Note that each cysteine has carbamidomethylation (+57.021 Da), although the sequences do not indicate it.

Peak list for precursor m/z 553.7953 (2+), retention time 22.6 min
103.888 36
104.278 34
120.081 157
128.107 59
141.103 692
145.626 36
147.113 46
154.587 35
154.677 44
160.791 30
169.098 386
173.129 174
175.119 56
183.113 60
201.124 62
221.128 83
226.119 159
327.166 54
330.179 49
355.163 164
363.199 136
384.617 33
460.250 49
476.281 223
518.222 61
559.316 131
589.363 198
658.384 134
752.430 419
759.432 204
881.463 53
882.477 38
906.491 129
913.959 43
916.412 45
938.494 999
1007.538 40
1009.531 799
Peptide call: PAGEYIISTR 99%
Formula: C49H79N13O16
Precursor mass error: -0.7 ppm
Intensity explained: 76%
Bonds covered: 8 of 9
Measured neutral mass: 1105.576 Da
Cleavage: one end was not made by the enzyme
Annotated peaks: 938.494 = y8, 1009.531 = y9, 141.103 = a2, 752.430 = y6, 169.098 = b2, 476.281 = y4, 589.363 = y5, 173.129 = int IS-CO, 355.163 = b4, 226.119 = b3, 363.199 = y3, 201.124 = int IS, 518.222 = b5, 183.113 = int IS-H2O, 175.119 = y1, 327.166 = a4, 881.463 = y7

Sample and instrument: The sample was taken from Periplaneta americana. Proteome of brain tissue from American cockroaches killed by exposure to a commercial pesticide (Laxman Rekha) was profiled to identify proteins expressed under pesticide stress. A single pooled brain lysate from treated insects was analysed. Recorded for this sample: material: brain tissue; treatment: commercial pesticide (Laxman Rekha). Enzymatic digestion was performed using trypsin. These are HCD spectra acquired on Q Exactive.